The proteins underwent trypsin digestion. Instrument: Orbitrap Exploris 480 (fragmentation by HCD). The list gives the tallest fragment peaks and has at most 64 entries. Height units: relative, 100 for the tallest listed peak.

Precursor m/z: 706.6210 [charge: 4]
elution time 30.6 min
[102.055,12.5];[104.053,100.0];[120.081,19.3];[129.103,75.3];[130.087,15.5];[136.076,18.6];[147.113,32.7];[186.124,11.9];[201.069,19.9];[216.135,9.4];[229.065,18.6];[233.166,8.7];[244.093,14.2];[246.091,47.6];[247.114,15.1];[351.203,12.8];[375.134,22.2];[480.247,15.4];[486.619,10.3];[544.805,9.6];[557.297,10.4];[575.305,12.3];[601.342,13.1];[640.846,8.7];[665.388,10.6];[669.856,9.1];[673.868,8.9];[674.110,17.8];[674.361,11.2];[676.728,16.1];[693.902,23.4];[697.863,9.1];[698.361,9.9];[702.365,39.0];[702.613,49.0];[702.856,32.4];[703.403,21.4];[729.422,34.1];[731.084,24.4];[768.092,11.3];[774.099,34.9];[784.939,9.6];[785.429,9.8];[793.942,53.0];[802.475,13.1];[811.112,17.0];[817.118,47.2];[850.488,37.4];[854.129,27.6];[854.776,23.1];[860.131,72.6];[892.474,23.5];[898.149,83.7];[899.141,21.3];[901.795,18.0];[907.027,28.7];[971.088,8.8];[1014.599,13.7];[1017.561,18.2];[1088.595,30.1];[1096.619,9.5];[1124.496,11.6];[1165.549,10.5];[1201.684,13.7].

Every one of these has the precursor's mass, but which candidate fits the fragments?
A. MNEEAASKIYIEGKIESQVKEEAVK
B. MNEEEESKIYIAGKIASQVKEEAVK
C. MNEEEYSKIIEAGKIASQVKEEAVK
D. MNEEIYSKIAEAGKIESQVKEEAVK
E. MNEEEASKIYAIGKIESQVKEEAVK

Result: C, MNEEEYSKIIEAGKIASQVKEEAVK.

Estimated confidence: very high
Peak labels:
* 147.113 = y1
* 575.305 = y5
* 703.403 = y6
* 802.475 = y7
* 1017.561 = y9
* 1088.595 = y10
* 544.805 = y10++
* 1201.684 = y11
* 601.342 = y11++
* 665.388 = y12++
* 693.902 = y13++
* 729.422 = y14++
* 486.619 = y14+++
* 793.942 = y15++
* 850.488 = y16++
* 907.027 = y17++
* 971.088 = y18++
* 1014.599 = y19++
* 676.728 = y19+++
* 731.084 = y20+++
* 774.099 = y21+++
* 817.118 = y22+++
* 860.131 = y23+++
* 898.149 = y24+++
* 246.091 = b2
* 375.134 = b3
* 1124.496 = b9
* 129.103 = y1-H2O
* 130.087 = y1-NH3
* 557.297 = y5-H2O
* 784.939 = y15-H2O++
* 229.065 = b2-NH3
* 702.365 = p-NH3++++
* 186.124 = int GK
* 216.135 = int SK
* 244.093 = int NE
* 102.055 = imm E
* 104.053 = imm M
* 136.076 = imm Y
* 702.613 = p-NH3++++ isotope